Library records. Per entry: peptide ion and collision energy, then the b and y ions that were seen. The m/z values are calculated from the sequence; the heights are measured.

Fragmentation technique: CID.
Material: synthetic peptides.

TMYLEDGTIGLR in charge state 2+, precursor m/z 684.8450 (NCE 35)
mz:1136.59 int:100.00 y10; mz:860.45 int:95.02 y8; mz:568.80 int:81.98 y10++
mz:973.53 int:64.99 y9; mz:731.40 int:58.98 y7; mz:396.16 int:37.01 b3
mz:345.22 int:35.01 y3; mz:616.38 int:33.01 y6; mz:638.29 int:20.00 b5
mz:509.24 int:18.99 b4; mz:458.31 int:18.01 y4; mz:559.36 int:17.00 y5
mz:753.31 int:17.00 b6; mz:233.10 int:15.00 b2; mz:1024.47 int:14.00 b9
mz:911.38 int:9.00 b8; mz:1194.57 int:9.00 b11; mz:288.20 int:6.00 y2
mz:1081.49 int:6.00 b10; mz:634.32 int:5.00 y11++; mz:810.33 int:4.00 b7

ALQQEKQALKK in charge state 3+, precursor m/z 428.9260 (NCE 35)
mz:550.82 int:100.00 y9++; mz:422.77 int:19.78 y7++; mz:607.37 int:16.48 y10++
mz:185.13 int:15.38 b2; mz:459.33 int:13.18 y4; mz:486.80 int:12.08 y8++
mz:570.29 int:9.89 b5; mz:358.24 int:8.79 y6++; mz:413.72 int:8.79 b7++
mz:349.70 int:6.59 b6++; mz:147.11 int:5.49 y1; mz:388.29 int:5.49 y3
mz:313.19 int:3.30 b3; mz:294.20 int:2.20 y5++; mz:587.39 int:2.20 y5
mz:698.38 int:2.20 b6; mz:275.21 int:1.10 y2; mz:441.25 int:1.10 b4
mz:449.24 int:1.10 b8++; mz:505.79 int:1.10 b9++; mz:715.48 int:1.10 y6
mz:1010.56 int:1.10 b9

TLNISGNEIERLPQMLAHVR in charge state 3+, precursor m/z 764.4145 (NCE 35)
mz:925.49 int:100.00 y16++; mz:1039.05 int:95.02 y18++; mz:881.97 int:39.99 y15++
mz:982.03 int:33.01 y17++; mz:951.52 int:30.00 y8; mz:614.32 int:14.00 b11++
mz:476.26 int:13.00 y8++; mz:731.92 int:10.00 y12++; mz:329.18 int:9.00 b3
mz:482.28 int:8.00 y4; mz:610.86 int:8.00 y10++; mz:853.46 int:8.00 y14++
mz:941.00 int:8.00 b17++; mz:1340.72 int:8.00 b12; mz:595.37 int:6.00 y5
mz:670.86 int:6.00 b12++; mz:675.38 int:6.00 y11++; mz:848.94 int:6.00 b15++
mz:726.41 int:5.00 y6; mz:411.25 int:4.00 y3; mz:442.27 int:4.00 b4
mz:854.47 int:4.00 y7; mz:1009.53 int:4.00 b18++; mz:529.30 int:3.00 b5
mz:586.32 int:3.00 b6; mz:719.39 int:3.00 b13++; mz:796.44 int:3.00 y13++
mz:905.48 int:3.00 b16++; mz:942.49 int:3.00 b9; mz:700.36 int:2.00 b7
mz:532.81 int:1.00 y9++; mz:783.42 int:1.00 b14++; mz:829.41 int:1.00 b8
mz:1059.06 int:1.00 b19++; mz:1071.53 int:1.00 b10; mz:1227.63 int:1.00 b11

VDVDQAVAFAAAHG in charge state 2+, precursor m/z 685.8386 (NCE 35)
mz:644.32 int:100.00 y7; mz:743.38 int:60.99 y8; mz:573.28 int:58.01 y6
mz:814.42 int:49.00 y9; mz:628.29 int:41.99 b6; mz:426.21 int:36.01 y5
mz:727.36 int:33.01 b7; mz:1057.51 int:26.00 y11; mz:798.40 int:25.00 b8
mz:355.17 int:22.00 y4; mz:1016.50 int:22.00 b10; mz:648.32 int:20.00 b13++
mz:945.47 int:20.00 b9; mz:942.48 int:18.99 y10; mz:557.26 int:14.00 b5
mz:429.20 int:13.00 b4; mz:529.26 int:8.00 y11++; mz:578.79 int:8.00 y12++
mz:1156.57 int:8.00 y12; mz:1087.54 int:7.00 b11; mz:213.10 int:5.00 y2
mz:284.14 int:5.00 y3; mz:314.17 int:5.00 b3; mz:636.30 int:5.00 y13++
mz:215.10 int:4.00 b2; mz:471.74 int:4.00 y10++; mz:1158.58 int:4.00 b12

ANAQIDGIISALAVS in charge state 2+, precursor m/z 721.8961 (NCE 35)
mz:660.39 int:100.00 y7; mz:896.48 int:78.55 b9; mz:783.40 int:57.15 b8
mz:547.31 int:50.00 y6; mz:1238.67 int:42.85 b13; mz:498.27 int:28.57 b5
mz:613.29 int:28.57 b6; mz:1167.64 int:28.57 b12; mz:945.53 int:21.43 y10
mz:1054.55 int:14.29 b11; mz:385.18 int:7.14 b4; mz:983.52 int:7.14 b10

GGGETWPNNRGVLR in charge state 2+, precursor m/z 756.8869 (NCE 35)
mz:606.83 int:100.00 y10++; mz:728.38 int:70.95 y13++; mz:1338.65 int:45.17 b13
mz:556.31 int:30.64 y9++; mz:600.39 int:30.64 y5; mz:444.29 int:29.03 y4
mz:463.27 int:20.97 y8++; mz:699.87 int:19.36 y12++; mz:925.53 int:17.74 y8
mz:1069.48 int:16.13 b10; mz:671.35 int:12.90 y11++; mz:685.29 int:11.29 b7
mz:714.44 int:11.29 y6; mz:828.48 int:11.29 y7; mz:1225.57 int:11.29 b12
mz:288.20 int:9.68 y2; mz:301.11 int:6.45 b4; mz:402.16 int:6.45 b5
mz:669.83 int:6.45 b13++; mz:535.24 int:4.84 b10++; mz:588.24 int:4.84 b6
mz:387.27 int:3.23 y3; mz:613.29 int:3.23 b12++; mz:913.38 int:3.23 b9
mz:1126.50 int:3.23 b11; mz:1111.61 int:1.61 y9

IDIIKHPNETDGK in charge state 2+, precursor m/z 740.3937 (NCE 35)
mz:897.41 int:100.00 y8; mz:760.35 int:79.98 y7; mz:626.34 int:66.02 y11++
mz:1025.50 int:37.01 y9; mz:342.20 int:33.01 b3; mz:1276.65 int:25.00 b11
mz:455.29 int:18.01 b4; mz:638.83 int:14.00 b11++; mz:663.29 int:14.00 y6
mz:683.85 int:10.00 y12++; mz:569.80 int:9.00 y10++; mz:1060.58 int:9.00 b9
mz:1138.59 int:9.00 y10; mz:420.21 int:7.00 y4; mz:513.25 int:5.00 y9++
mz:549.25 int:5.00 y5; mz:583.38 int:5.00 b5; mz:720.44 int:5.00 b6
mz:449.21 int:4.00 y8++; mz:667.34 int:4.00 b12++; mz:319.16 int:3.00 y3
mz:1161.63 int:3.00 b10; mz:229.12 int:2.00 b2; mz:409.25 int:2.00 b7++
mz:931.54 int:2.00 b8; mz:1333.67 int:2.00 b12; mz:817.49 int:1.00 b7
mz:1251.67 int:1.00 y11

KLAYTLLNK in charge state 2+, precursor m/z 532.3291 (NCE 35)
mz:935.56 int:100.00 y8; mz:822.47 int:98.00 y7; mz:751.43 int:28.00 y6
mz:588.37 int:20.00 y5; mz:803.50 int:18.01 b7; mz:476.29 int:15.00 b4
mz:917.55 int:14.00 b8; mz:261.16 int:13.00 y2; mz:690.42 int:11.00 b6
mz:374.24 int:9.00 y3; mz:242.19 int:8.00 b2; mz:487.32 int:6.00 y4
mz:313.22 int:5.00 b3; mz:244.17 int:4.00 y4++; mz:577.33 int:4.00 b5
mz:459.28 int:3.00 b8++; mz:468.28 int:3.00 y8++; mz:294.69 int:2.00 y5++
mz:402.25 int:1.00 b7++

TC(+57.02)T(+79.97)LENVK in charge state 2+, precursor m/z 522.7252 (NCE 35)
mz:489.27 int:100.00 y4; mz:685.23 int:94.02 b5; mz:360.22 int:85.06 y3
mz:262.09 int:80.61 b2; mz:783.36 int:79.08 y6; mz:602.35 int:65.67 y5
mz:472.20 int:43.29 y7++; mz:443.10 int:32.84 b3; mz:898.34 int:25.38 b7
mz:246.18 int:10.45 y2; mz:556.18 int:10.45 b4; mz:245.14 int:8.96 y4++
mz:799.27 int:8.96 b6; mz:147.11 int:5.97 y1; mz:301.68 int:4.48 y5++

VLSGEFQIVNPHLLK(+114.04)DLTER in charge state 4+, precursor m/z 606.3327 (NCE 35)
mz:737.39 int:100.00 y18+++; mz:774.93 int:17.00 y12++; mz:725.39 int:10.00 y11++
mz:668.37 int:8.00 y10++; mz:831.47 int:7.00 y13++; mz:646.36 int:6.00 y15+++
mz:597.34 int:5.00 y14+++; mz:213.16 int:4.00 b2; mz:516.95 int:4.00 y12+++
mz:619.85 int:4.00 y9++; mz:761.38 int:4.00 b7; mz:895.50 int:4.00 y14++
mz:405.21 int:3.00 y3; mz:483.93 int:3.00 y11+++; mz:708.38 int:3.00 y17+++
mz:438.23 int:2.00 y6++; mz:518.29 int:2.00 y4; mz:554.65 int:2.00 y13+++
mz:633.32 int:2.00 y5; mz:874.47 int:2.00 b8; mz:875.46 int:2.00 y6
mz:486.26 int:1.00 b5

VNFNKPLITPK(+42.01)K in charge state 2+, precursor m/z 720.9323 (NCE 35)
mz:838.54 int:100.00 y7; mz:414.27 int:40.99 y3; mz:926.55 int:35.01 b8
mz:515.32 int:34.01 y4; mz:671.40 int:34.01 y11++; mz:1027.59 int:32.01 b9
mz:614.38 int:20.00 y10++; mz:1294.75 int:20.00 b11; mz:317.22 int:14.00 y2
mz:1080.68 int:13.00 y9; mz:966.63 int:9.00 y8; mz:475.23 int:8.00 b4
mz:603.32 int:7.00 b5; mz:1227.75 int:7.00 y10; mz:1124.65 int:6.00 b10
mz:361.19 int:5.00 b3; mz:628.40 int:5.00 y5; mz:813.46 int:4.00 b7
mz:514.30 int:3.00 b9++; mz:540.84 int:3.00 y9++; mz:647.88 int:3.00 b11++
mz:214.12 int:2.00 b2; mz:371.25 int:2.00 y6++; mz:483.82 int:2.00 y8++
mz:741.49 int:2.00 y6; mz:407.23 int:1.00 b7++; mz:562.83 int:1.00 b10++
mz:700.38 int:1.00 b6

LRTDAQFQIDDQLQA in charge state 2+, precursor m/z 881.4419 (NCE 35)
mz:836.92 int:100.00 b14++; mz:1073.57 int:43.99 b9; mz:772.89 int:28.00 b13++
mz:1544.77 int:22.00 b13; mz:832.43 int:21.00 b7; mz:960.49 int:20.00 b8
mz:716.35 int:16.00 b12++; mz:1188.60 int:15.00 b10; mz:685.36 int:14.00 b6
mz:689.31 int:13.00 y6; mz:1431.69 int:11.00 b12; mz:1303.63 int:10.00 b11
mz:930.45 int:7.00 y8; mz:557.30 int:6.00 b5; mz:802.39 int:6.00 y7
mz:1077.52 int:6.00 y9; mz:574.28 int:5.00 y5; mz:331.20 int:4.00 y3
mz:486.27 int:4.00 b4; mz:652.32 int:4.00 b11++; mz:824.90 int:4.00 y14++
mz:1205.58 int:4.00 y10; mz:459.26 int:3.00 y4; mz:537.29 int:2.00 b9++
mz:1276.62 int:2.00 y11; mz:480.75 int:1.00 b8++; mz:1492.69 int:1.00 y13